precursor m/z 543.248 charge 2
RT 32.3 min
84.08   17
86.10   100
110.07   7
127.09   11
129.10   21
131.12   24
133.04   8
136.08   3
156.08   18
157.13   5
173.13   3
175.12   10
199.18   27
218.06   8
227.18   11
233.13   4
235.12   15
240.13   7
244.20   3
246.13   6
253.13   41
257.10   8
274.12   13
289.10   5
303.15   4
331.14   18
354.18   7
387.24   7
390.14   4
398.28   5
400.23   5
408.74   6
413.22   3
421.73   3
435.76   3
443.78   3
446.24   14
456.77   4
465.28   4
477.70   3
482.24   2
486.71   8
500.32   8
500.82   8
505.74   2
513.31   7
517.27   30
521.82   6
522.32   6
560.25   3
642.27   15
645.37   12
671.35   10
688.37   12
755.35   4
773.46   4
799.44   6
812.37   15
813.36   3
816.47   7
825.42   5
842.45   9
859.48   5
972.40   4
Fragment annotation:
86.10,imm. L/I
253.13,y2
331.14,b3
156.08,y1
235.12,y2-H2O
642.27,y5
812.37,y7
274.12,b2
133.04,imm. C(cam)
486.71,y8^2
110.07,imm. H
354.18,y3
246.13,a2
303.15,a3
390.14,int(C(cam)QT)
972.40,y8
755.35,y6
477.70,y8-H2O^2
482.24,y4
Ranking:
1) IC(cam)GIC(cam)QTPH, almost certain
Elemental formula: C44H72N14O14S2
Calculated mass: 1084.4794 Da
Intensity explained: 44%
Bonds covered: 8 of 8
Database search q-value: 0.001

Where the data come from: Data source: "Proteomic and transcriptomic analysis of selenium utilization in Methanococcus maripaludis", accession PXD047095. The sample was sourced from Methanococcus maripaludis. Recorded for this sample: strain: JJ (DSM 2067); genome: CP026606; material: cells; medium: McSe medium. Proteolysis: trypsin. Spectra were recorded on Q Exactive using HCD fragmentation.